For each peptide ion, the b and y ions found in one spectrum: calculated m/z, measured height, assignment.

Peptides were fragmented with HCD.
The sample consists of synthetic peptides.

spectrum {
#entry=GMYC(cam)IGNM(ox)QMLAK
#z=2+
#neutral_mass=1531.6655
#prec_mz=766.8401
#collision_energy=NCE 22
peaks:
1386.567, 6.0 [b12] | 1344.611, 3.0 [y11] | 1315.530, 10.0 [b11] | 1202.446, 4.0 [b10] | 1181.548, 22.0 [y10] | 1021.517, 40.0 [y9] | 908.433, 100.0 [y8] | 851.411, 12.0 [y7]
738.329, 3.0 [y12 2+] | 737.368, 8.0 [y6] | 672.809, 59.0 [y11 2+] | 625.247, 19.0 [b5] | 591.277, 26.0 [y10 2+] | 590.333, 3.0 [y5] | 512.163, 17.0 [b4] | 462.274, 8.0 [y4]
352.133, 11.0 [b3] | 331.234, 14.0 [y3] | 218.150, 22.0 [y2] | 147.113, 11.0 [y1]
}

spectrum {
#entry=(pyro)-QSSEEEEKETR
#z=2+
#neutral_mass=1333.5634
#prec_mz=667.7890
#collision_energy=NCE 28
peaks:
1160.459, 7.0 [b10] | 1059.411, 25.0 [b9] | 1049.475, 6.0 [y8] | 920.432, 47.0 [y7] | 802.274, 7.0 [b7] | 791.389, 84.0 [y6] | 673.231, 24.0 [b6] | 662.347, 100.0 [y5]
612.273, 7.0 [y10 2+] | 568.757, 46.0 [y9 2+] | 544.189, 36.0 [b5] | 533.304, 84.0 [y4] | 525.241, 26.0 [y8 2+] | 460.720, 65.0 [y7 2+] | 415.146, 46.0 [b4] | 405.209, 83.0 [y3]
396.198, 12.0 [y6 2+] | 331.677, 2.0 [y5 2+] | 286.103, 12.0 [b3] | 276.167, 83.0 [y2] | 199.071, 21.0 [b2] | 175.119, 26.0 [y1]
}

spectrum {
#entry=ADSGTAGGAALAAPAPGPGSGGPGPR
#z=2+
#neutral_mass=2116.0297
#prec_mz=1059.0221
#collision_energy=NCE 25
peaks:
1614.835, 3.0 [y20] | 1557.813, 2.0 [y19] | 1500.792, 2.0 [y18] | 1429.755, 7.0 [y17] | 1358.718, 10.0 [y16] | 1245.633, 25.0 [y15] | 1182.575, 9.0 [b15] | 1174.596, 38.0 [y14]
1111.538, 1.0 [b14] | 1103.559, 100.0 [y13] | 1014.485, 32.0 [b13] | 1006.506, 3.0 [y12] | 943.448, 22.0 [b12] | 935.469, 41.0 [y11] | 872.411, 17.0 [b11] | 843.440, 1.0 [y21 2+]
838.417, 2.0 [y10] | 807.921, 1.0 [y20 2+] | 781.395, 4.0 [y9] | 759.327, 13.0 [b10] | 688.290, 9.0 [b9] | 627.321, 1.0 [y7] | 617.253, 3.0 [b8] | 560.231, 1.0 [b7]
540.289, 3.0 [y6] | 503.210, 3.0 [b6] | 483.267, 1.0 [y5] | 432.173, 1.0 [b5] | 426.246, 3.0 [y4]
}

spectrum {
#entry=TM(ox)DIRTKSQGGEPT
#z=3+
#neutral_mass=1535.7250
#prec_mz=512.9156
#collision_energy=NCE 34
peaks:
949.477, 1.0 [b8] | 862.445, 3.0 [b7] | 734.350, 3.0 [b6] | 718.346, 2.0 [y13 2+] | 709.341, 3.0 [b13 2+] | 660.814, 25.0 [b12 2+] | 644.828, 3.0 [y12 2+] | 633.302, 4.0 [b5]
596.293, 6.0 [b11 2+] | 567.782, 2.0 [b10 2+] | 539.271, 3.0 [b9 2+] | 530.773, 2.0 [y10 2+] | 477.201, 2.0 [b4] | 475.242, 2.0 [b8 2+] | 431.726, 1.0 [b7 2+] | 364.117, 13.0 [b3]
249.090, 15.0 [b2] | 217.118, 100.0 [y2] | 120.066, 3.0 [y1]
}

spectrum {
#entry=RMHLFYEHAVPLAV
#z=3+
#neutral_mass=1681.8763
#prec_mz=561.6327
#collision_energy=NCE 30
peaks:
1284.631, 9.0 [b10] | 1185.562, 2.0 [b9] | 1114.525, 2.0 [b8] | 977.466, 6.0 [b7] | 783.406, 5.0 [b13 2+] | 747.887, 19.0 [b12 2+] | 691.345, 10.0 [b11 2+] | 685.360, 2.0 [b5]
642.819, 100.0 [b10 2+] | 593.285, 96.0 [b9 2+] | 557.766, 40.0 [b8 2+] | 538.292, 2.0 [b4] | 489.237, 3.0 [b7 2+] | 425.208, 2.0 [b3] | 399.260, 4.0 [y4] | 189.123, 20.0 [y2]
118.086, 28.0 [y1]
}

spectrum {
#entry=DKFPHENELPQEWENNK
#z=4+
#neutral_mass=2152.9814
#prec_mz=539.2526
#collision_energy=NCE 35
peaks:
1110.521, 20.2 [b9] | 997.437, 12.8 [b8] | 947.422, 3.2 [y7] | 868.395, 7.4 [b7] | 819.363, 28.7 [y6] | 732.841, 4.3 [b12 2+] | 690.321, 53.2 [y5] | 668.320, 6.4 [b11 2+]
625.309, 9.6 [b5] | 604.291, 12.8 [b10 2+] | 555.764, 62.7 [b9 2+] | 522.741, 8.5 [y8 2+] | 504.241, 57.5 [y4] | 499.222, 100.0 [b8 2+] | 488.250, 4.3 [b4] | 434.701, 14.9 [b7 2+]
391.198, 13.8 [b3] | 375.199, 45.8 [y3] | 345.664, 10.6 [y5 2+] | 313.158, 2.1 [b5 2+] | 261.156, 22.3 [y2] | 244.129, 39.4 [b2] | 147.113, 66.0 [y1] | 131.081, 2.1 [y2 2+]
}

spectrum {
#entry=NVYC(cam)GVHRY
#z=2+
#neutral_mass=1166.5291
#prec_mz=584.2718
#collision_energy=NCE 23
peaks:
954.425, 100.0 [y7] | 830.361, 11.0 [b7] | 791.362, 43.0 [y6] | 693.302, 8.0 [b6] | 631.331, 21.0 [y5] | 527.250, 14.0 [y8 2+] | 493.735, 31.0 [b8 2+] | 477.716, 72.0 [y7 2+]
475.241, 14.0 [y3] | 396.185, 4.0 [y6 2+] | 377.182, 14.0 [b3] | 338.182, 10.0 [y2] | 214.119, 48.0 [b2] | 182.081, 11.0 [y1]
}

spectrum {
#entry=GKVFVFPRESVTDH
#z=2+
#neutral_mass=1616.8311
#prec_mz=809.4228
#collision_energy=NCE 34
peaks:
1462.769, 29.0 [b13] | 1432.722, 14.0 [y12] | 1347.742, 3.0 [b12] | 1333.654, 41.0 [y11] | 1246.694, 4.0 [b11] | 1186.585, 28.0 [y10] | 1147.626, 3.0 [b10] | 1087.517, 38.0 [y9]
1060.594, 2.0 [b9] | 940.448, 29.0 [y8] | 843.396, 2.0 [y7] | 731.888, 2.0 [b13 2+] | 716.865, 7.0 [y12 2+] | 678.397, 5.0 [b6] | 667.330, 9.0 [y11 2+] | 593.796, 1.0 [y10 2+]
558.252, 4.0 [y5] | 544.262, 3.0 [y9 2+] | 531.329, 9.0 [b5] | 471.220, 2.0 [y4] | 470.728, 1.0 [y8 2+] | 432.261, 20.0 [b4] | 372.151, 14.0 [y3] | 285.192, 42.0 [b3]
271.104, 24.0 [y2] | 186.124, 76.0 [b2] | 156.077, 100.0 [y1]
}

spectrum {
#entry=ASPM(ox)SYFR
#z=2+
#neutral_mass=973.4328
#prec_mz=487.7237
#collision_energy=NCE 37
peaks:
816.371, 9.0 [y6] | 719.318, 29.0 [y5] | 572.283, 77.0 [y4] | 485.251, 13.0 [y3] | 408.689, 26.0 [y6 2+] | 322.187, 5.0 [y2] | 175.119, 100.0 [y1] | 159.076, 10.0 [b2]
}

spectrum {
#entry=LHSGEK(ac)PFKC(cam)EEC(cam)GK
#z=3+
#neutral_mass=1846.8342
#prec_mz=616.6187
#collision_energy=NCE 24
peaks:
1154.497, 3.0 [y9] | 938.473, 1.0 [b8] | 867.882, 3.0 [y14 2+] | 851.372, 1.0 [b14 2+] | 799.353, 100.0 [y13 2+] | 782.281, 4.0 [y6] | 755.837, 12.0 [y12 2+] | 742.846, 1.0 [b12 2+]
694.352, 3.0 [b6] | 662.805, 4.0 [y10 2+] | 577.752, 4.0 [y9 2+] | 364.165, 1.0 [y3] | 338.182, 3.0 [b3] | 251.150, 34.0 [b2]
}

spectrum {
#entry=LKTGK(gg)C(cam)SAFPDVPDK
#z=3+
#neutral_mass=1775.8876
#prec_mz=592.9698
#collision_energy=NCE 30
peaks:
1135.509, 5.0 [y10] | 1107.562, 10.0 [b9] | 975.478, 7.0 [y9] | 960.493, 16.0 [b8] | 889.456, 6.0 [b7] | 888.446, 7.0 [y8] | 832.409, 7.0 [y14 2+] | 817.409, 27.0 [y7]
802.424, 3.0 [b6] | 768.362, 7.0 [y13 2+] | 717.838, 2.0 [y12 2+] | 709.858, 2.0 [b12 2+] | 689.327, 4.0 [y11 2+] | 670.341, 100.0 [y6] | 660.324, 2.0 [b11 2+] | 642.393, 3.0 [b5]
573.288, 11.0 [y5] | 554.284, 7.0 [b9 2+] | 480.750, 8.0 [b8 2+] | 458.261, 27.0 [y4] | 409.208, 10.0 [y7 2+] | 359.193, 66.0 [y3] | 343.234, 3.0 [b3] | 335.674, 40.0 [y6 2+]
262.140, 4.0 [y2] | 242.186, 16.0 [b2] | 147.113, 9.0 [y1]
}

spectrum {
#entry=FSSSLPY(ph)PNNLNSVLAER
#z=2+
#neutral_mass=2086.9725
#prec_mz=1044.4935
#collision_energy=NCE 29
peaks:
1566.731, 39.0 [y13] | 1226.649, 51.0 [y11] | 1129.596, 1.0 [y10] | 1015.553, 3.0 [y9] | 901.510, 5.0 [y8] | 862.338, 2.0 [b7] | 840.411, 11.0 [y14 2+] | 788.426, 7.0 [y7]
783.869, 100.0 [y13 2+] | 674.383, 5.0 [y6] | 613.828, 4.0 [y11 2+] | 587.351, 3.0 [y5] | 522.256, 4.0 [b5] | 488.283, 9.0 [y4] | 409.172, 2.0 [b4] | 375.199, 9.0 [y3]
304.162, 2.0 [y2] | 235.108, 3.0 [b2] | 175.119, 4.0 [y1]
}

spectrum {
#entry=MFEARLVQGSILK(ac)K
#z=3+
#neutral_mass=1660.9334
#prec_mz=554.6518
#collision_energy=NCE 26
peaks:
847.449, 6.0 [b7] | 815.499, 5.0 [y7] | 765.954, 81.0 [y13 2+] | 748.381, 4.0 [b6] | 692.420, 100.0 [y12 2+] | 687.440, 12.0 [y6] | 635.297, 1.0 [b5] | 630.419, 2.0 [y5]
627.898, 22.0 [y11 2+] | 592.380, 3.0 [y10 2+] | 543.386, 2.0 [y4] | 488.258, 2.0 [b8 2+] | 430.302, 5.0 [y3] | 424.228, 2.0 [b7 2+] | 408.253, 1.0 [y7 2+] | 408.159, 1.0 [b3]
374.694, 2.0 [b6 2+] | 317.218, 5.0 [y2] | 279.116, 10.0 [b2] | 147.113, 2.0 [y1]
}